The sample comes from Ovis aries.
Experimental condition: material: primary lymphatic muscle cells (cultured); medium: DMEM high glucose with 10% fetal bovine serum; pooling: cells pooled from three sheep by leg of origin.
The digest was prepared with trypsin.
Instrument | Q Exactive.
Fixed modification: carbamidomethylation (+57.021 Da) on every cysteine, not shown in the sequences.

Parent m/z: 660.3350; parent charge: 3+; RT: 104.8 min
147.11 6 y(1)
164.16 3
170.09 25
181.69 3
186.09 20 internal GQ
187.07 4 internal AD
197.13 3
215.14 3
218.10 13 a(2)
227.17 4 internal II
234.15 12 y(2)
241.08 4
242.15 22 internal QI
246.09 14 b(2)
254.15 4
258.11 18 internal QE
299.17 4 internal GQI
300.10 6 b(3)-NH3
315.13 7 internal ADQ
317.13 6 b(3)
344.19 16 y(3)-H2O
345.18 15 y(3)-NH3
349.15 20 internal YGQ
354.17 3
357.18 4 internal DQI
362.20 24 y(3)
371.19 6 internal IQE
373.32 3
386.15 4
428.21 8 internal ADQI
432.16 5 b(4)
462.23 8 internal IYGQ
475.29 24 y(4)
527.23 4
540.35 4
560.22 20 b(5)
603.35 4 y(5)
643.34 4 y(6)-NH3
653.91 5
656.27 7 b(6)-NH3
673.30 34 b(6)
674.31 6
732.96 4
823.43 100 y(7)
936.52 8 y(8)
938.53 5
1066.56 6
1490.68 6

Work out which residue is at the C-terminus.
Lysine, written K.

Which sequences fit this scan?
NMADQIIQEIYGQIQSK (confident)

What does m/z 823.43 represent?
The peak at m/z 823.43 belongs to y(7), i.e. the last 7 residues (YGQIQSK), charge 1+.